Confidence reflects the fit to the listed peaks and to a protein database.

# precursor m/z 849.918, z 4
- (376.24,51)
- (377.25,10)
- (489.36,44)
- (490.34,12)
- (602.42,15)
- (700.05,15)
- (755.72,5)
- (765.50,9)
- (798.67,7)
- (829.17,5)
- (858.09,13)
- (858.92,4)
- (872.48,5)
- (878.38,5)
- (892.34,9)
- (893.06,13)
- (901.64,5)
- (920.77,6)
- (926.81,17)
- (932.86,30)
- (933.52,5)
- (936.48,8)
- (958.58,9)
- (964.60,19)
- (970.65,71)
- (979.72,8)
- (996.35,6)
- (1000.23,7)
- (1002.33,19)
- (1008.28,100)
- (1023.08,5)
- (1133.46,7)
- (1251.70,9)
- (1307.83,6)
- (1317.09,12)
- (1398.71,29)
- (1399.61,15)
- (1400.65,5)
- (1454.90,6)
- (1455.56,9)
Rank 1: NSVDELNNNVEAVSQTSSSSFQYMYLLK[TMT6plex] (prob. 90%)
Modifications: a TMT 6/10/11-plex tag on K28; Molecular formula: C144[13C]4H231N36[15N]O52S
Peak identities: y1 (376.24); y1 isotope (377.25); y2 (489.36); y2 isotope (490.34); y3 (602.42); b13++ (700.05); y4 (765.50); b16++ (858.09); b17-H2O++ or y13++ (892.34); b17++ (901.64); b20-H2O++ (1023.08); b13 (1398.71); b13 isotope (1399.61); b26++ (1454.90)

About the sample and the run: The sample material stems from Homo sapiens. Proteolysis: trypsin. Instrument and fragmentation method: Orbitrap Fusion, CID. The fragment scans are low resolution (about ±0.5 m/z).